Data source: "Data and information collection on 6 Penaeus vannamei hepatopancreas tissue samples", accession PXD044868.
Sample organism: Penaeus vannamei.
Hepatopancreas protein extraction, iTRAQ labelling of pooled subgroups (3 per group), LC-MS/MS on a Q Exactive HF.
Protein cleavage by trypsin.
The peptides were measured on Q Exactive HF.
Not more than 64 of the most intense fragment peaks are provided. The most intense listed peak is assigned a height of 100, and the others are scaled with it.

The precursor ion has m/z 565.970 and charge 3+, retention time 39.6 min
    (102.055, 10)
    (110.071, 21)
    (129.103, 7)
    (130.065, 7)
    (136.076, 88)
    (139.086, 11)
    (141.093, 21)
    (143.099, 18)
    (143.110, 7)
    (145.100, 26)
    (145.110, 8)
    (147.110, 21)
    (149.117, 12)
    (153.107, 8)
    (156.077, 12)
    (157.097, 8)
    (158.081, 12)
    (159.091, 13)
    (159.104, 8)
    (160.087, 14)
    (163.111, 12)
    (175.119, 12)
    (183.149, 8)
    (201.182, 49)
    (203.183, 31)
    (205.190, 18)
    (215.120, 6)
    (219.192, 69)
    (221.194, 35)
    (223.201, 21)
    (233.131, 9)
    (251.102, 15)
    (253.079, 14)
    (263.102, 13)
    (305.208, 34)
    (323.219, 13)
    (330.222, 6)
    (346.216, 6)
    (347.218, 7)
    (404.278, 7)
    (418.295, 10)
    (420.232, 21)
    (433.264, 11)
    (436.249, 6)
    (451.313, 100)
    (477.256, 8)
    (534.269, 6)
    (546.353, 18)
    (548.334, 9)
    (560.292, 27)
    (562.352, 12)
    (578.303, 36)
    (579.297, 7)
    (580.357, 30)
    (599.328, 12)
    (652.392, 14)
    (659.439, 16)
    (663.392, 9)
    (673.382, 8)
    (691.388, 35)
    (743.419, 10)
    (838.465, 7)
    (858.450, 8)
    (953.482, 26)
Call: (itraq8)-DGTLFDYEK(itraq8) (99%)
Mods: an iTRAQ 8-plex tag on the N-terminus and an iTRAQ 8-plex tag on K9
Molecular formula: C63[13C]14H118N16[15N]2O24
Share of listed intensity explained: 40%
Bond coverage: 8 of 8
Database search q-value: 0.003
Neutral mass: 1694.888 Da
Residues whose order the peaks leave open: none
Peak identities:
mz,ion
102.055,imm(E)
136.076,imm(Y)
305.208,whole tag
420.232,b1
451.313,y1
477.256,b2
560.292,precursor-NH3+++
562.352,y2-H2O
578.303,b3
580.357,y2
663.392,a4
673.382,b4-H2O
691.388,b4
743.419,y3
838.465,b5
858.450,y4
953.482,b6